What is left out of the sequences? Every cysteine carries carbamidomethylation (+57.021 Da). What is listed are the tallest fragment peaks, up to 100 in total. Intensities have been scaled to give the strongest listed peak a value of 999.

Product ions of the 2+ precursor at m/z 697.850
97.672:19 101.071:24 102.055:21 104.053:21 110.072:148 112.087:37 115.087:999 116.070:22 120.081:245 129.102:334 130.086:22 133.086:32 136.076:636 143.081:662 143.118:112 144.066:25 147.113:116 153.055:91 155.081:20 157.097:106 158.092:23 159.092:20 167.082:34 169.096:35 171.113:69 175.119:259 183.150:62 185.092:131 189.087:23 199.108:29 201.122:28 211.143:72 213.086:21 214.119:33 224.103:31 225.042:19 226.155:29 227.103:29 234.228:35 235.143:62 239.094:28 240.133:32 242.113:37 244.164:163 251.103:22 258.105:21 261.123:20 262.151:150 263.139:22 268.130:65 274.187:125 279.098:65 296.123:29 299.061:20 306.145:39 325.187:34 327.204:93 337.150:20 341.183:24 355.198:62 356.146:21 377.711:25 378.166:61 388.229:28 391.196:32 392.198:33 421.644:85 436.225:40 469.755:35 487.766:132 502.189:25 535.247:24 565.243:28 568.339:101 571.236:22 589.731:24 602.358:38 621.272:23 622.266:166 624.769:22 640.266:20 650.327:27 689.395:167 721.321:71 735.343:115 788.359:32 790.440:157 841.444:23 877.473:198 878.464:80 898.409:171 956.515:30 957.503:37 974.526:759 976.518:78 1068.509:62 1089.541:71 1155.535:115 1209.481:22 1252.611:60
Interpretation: (+43.01)-VYDPSTSTLNVR - high, 99%
Modifications: carbamylation on the N-terminus
Formula: C59H95N17O22
Calculated mass: 1393.6838 Da
Protein: Collagen alpha-1(XII) chain (COL12A1, Q99715)
Protein positions: 1852-1863
Organism: Homo sapiens
Precursor neutral mass: 1393.685 Da
Peak labels: 112.087 (imm R-NH3) | 115.087 (a1+) | 136.076 (imm Y) | 143.081 (b1+) | 157.097 (int. PS-CO) | 158.092 (y1-NH3+) | 167.082 (int. PS-H2O) | 175.119 (y1+) | 185.092 (int. PS) | 189.087 (int. ST) | 213.086 (int. DP) | 214.119 (int. NV) | 251.103 (int. YD-CO) | 274.187 (y2+) | 279.098 (int. YD) | 306.145 (b2+) | 327.204 (int. LNV) | 388.229 (y3+) | 487.766 (y9++) | 602.358 (y5+) | 689.395 (y6+) | 790.440 (y7+) | 877.473 (y8+) | 956.515 (y9-H2O+) | 957.503 (y9-NH3+) | 974.526 (y9+) | 1089.541 (y10+) | 1252.611 (y11+)

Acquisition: Organism(s): Homo sapiens. The sample: material: lung tissue; clinical group: lung squamous cell carcinoma tumor; method: label-free LC-MS/MS, Q Exactive, basic reversed-phase fractionation; fraction: bRPLC fraction 12. Protease for the digest: trypsin. Frag. method: HCD.